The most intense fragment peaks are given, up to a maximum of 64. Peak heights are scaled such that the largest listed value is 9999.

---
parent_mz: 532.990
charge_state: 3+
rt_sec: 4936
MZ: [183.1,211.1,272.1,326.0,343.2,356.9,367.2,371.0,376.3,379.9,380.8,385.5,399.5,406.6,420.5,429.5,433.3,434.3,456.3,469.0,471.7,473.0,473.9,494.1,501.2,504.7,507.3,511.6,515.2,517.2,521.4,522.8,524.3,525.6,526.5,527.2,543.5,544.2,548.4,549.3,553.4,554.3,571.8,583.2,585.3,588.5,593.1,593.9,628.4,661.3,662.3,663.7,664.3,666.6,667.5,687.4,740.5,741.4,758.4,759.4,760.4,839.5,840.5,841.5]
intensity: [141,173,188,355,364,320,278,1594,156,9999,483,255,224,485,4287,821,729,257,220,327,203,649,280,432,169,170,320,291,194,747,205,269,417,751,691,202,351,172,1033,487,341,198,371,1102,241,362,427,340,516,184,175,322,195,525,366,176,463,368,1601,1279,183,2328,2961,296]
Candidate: [+229.1629]-HYPIVPLDGK[+229.1629] [0.99]
Mods: a TMT 6/10/11-plex tag on the N-terminus and a TMT 6/10/11-plex tag on K10 | Molecular formula: C70[13C]8H123N15[15N]2O18 | Theoretical neutral mass: 1595.9441 Da | Intensity explained: 62% | Protein match: Tyrosine-protein kinase Lck (LCK, P06239) | Protein positions: 24-33 | Protein's organism: Homo sapiens | Precursor neutral mass: 1595.948 Da | Order not fixed by the main ion series: Y2-I4, P6-L7, G9-K10
Fragment matches:
  367.2 b1
  371.0 b4++ or y5-H2O++
  379.9 y5++
  420.5 b5++
  429.5 y6++
  433.3 y2
  434.3 y2 isotope
  548.4 y3
  549.3 y3 isotope
  583.2 b8++
  758.4 y5
  839.5 b5
  840.5 y6-NH3
  841.5 y6-NH3 isotope

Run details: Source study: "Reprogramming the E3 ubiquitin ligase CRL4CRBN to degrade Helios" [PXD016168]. Organism(s): Homo sapiens. Recorded for this sample: run type: fraction series; strain: Jurkat; material: cells; health: T-cell acute lymphoblastic leukemia cell line; time: 4 hours; tmt channels: vehicle (DMSO) x3, ALV1 1 µM, ALV2 1 µM; fraction: 2. Digestion was done with trypsin. The spectra come from Orbitrap Fusion Lumos, and fragmentation was by CID. Fragments were measured at unit resolution, so match them within 0.5 m/z.